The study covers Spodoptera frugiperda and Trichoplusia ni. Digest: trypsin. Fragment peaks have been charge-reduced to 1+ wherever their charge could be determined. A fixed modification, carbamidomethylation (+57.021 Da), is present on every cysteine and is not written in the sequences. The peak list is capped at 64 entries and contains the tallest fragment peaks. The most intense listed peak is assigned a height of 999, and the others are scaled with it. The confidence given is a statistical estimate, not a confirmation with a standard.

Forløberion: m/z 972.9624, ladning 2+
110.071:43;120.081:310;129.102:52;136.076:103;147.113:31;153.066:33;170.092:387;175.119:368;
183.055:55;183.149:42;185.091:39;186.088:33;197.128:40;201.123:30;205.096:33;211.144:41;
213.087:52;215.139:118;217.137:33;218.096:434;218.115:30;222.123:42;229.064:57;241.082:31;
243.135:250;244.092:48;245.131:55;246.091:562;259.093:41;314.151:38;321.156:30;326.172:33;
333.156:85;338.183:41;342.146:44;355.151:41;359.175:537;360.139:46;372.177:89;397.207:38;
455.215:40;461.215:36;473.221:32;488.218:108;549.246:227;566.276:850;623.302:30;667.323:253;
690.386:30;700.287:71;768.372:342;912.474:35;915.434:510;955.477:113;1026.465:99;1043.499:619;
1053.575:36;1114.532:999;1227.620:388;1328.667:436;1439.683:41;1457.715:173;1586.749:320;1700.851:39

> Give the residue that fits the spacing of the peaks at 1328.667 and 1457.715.
The match is glutamate (E): gap 129.048, residue mass 129.043.

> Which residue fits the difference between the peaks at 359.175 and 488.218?
Gap of 129.043 observed, consistent with residue mass 129.043 for glutamate (E).

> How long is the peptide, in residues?
Its length is 16 residues.

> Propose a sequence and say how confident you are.
1. NMLEETLAQFTTPMYR - very strong, 99%

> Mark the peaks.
[(120.081, "imm(F)"), (136.076, "imm(Y)"), (175.119, "y1"), (197.128, "int(TL-H2O)"), (215.139, "int(TL)"), (217.137, "int(ML-CO)"), (218.096, "a2"), (229.064, "b2-NH3"), (241.082, "int(EE-H2O)"), (243.135, "int(LE)"), (245.131, "int(ML)"), (246.091, "b2"), (259.093, "int(EE)"), (321.156, "y2-NH3"), (338.183, "y2"), (342.146, "b3-NH3"), (359.175, "b3"), (360.139, "int(EET)"), (372.177, "int(LEE)"), (473.221, "int(LEET)"), (488.218, "b4"), (549.246, "y4-NH3"), (566.276, "y4"), (667.323, "y5"), (768.372, "y6"), (915.434, "y7"), (1026.465, "y8-NH3"), (1043.499, "y8"), (1114.532, "y9"), (1227.620, "y10"), (1328.667, "y11"), (1457.715, "y12"), (1586.749, "y13")]